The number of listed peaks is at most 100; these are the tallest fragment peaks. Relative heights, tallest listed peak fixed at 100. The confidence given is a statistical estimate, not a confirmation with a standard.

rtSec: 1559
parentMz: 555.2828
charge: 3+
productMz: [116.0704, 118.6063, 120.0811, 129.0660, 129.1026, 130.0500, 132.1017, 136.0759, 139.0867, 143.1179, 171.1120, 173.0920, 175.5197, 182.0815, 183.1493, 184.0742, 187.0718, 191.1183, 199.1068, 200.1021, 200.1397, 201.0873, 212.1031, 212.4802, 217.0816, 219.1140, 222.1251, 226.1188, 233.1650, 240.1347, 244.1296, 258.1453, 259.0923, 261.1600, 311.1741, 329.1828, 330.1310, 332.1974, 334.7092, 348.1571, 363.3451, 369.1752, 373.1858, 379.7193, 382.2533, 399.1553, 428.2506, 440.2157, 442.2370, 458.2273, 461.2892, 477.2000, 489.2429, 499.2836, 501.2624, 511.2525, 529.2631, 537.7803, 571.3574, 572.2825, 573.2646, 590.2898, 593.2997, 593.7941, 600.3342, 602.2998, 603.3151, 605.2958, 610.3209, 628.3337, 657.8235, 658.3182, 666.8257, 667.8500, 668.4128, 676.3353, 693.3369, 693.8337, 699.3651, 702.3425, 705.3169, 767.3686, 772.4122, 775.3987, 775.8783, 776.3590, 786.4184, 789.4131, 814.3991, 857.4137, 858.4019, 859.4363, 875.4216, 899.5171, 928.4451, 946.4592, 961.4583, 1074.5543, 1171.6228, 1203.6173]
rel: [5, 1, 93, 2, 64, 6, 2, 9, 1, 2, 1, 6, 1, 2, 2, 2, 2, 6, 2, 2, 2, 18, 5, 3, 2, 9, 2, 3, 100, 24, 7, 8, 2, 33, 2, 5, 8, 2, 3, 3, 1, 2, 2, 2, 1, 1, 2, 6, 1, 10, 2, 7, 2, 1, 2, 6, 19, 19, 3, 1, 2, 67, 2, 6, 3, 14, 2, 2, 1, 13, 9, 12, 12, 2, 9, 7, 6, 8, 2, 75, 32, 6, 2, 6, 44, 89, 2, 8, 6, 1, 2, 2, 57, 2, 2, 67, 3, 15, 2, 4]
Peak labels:
- y4, 489.2429
- y6 +DT, 705.3169
- y7 +A, 776.3590
- y8 +V, 875.4216
- y9 +A, 946.4592
- y11^2 +EK, 602.2998
- y12^2 +E, 666.8257
- y13^2 +A, 702.3425
- y14^2 +F, 775.8783
- b2 +LF, 261.1600
- b3 +A, 332.1974
- b5 +EE, 590.2898
- b7 +KA, 789.4131
- b10 +VAD, 1074.5543
- b10^2, 537.7803
- y2-18, 200.1021
- y2-17, 201.0873
- y5-17, 573.2646
- y8-18, 857.4137
- y8-17, 858.4019
- y9-18, 928.4451
- y11-18^2, 593.2997
- y11-17^2, 593.7941
- y12-18^2, 657.8235
- y12-17^2, 658.3182
- y13-18^2, 693.3369
- y13-17^2, 693.8337
- y14-17^2, 767.3686
- b10-17^2, 529.2631
- a2, 233.1650
- int. AV-28, 143.1179
- int. AV, 171.1120
- int. AD, 187.0718
- int. FA-28, 191.1183
- int. KA, 200.1397
- int. DT, 217.0816
- int. FA, 219.1140
- int. EK-18, 240.1347
- int. EK, 258.1453
- int. EE, 259.0923
- int. EKA-18, 311.1741
- int. EKA, 329.1828
- int. AEE, 330.1310
- int. FAE, 348.1571
- int. DTR, 373.1858
- int. EKAV, 428.2506
- int. AEEK, 458.2273
- int. FAEE, 477.2000
- imm(F), 120.0811
Peptide matches:
  LFAEEKAVADTRDQA	0.99
Elemental formula: C71H114N20O26; Calculated mass: 1662.8213 Da; Matched intensity: 80%; Bonds covered: 11 of 14; Observed mass: 1662.827 Da; Residues whose order the peaks leave open: R12-A15

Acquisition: Sampled organism(s): Homo sapiens. The sample: material: breast milk. Fragmentation technique: HCD.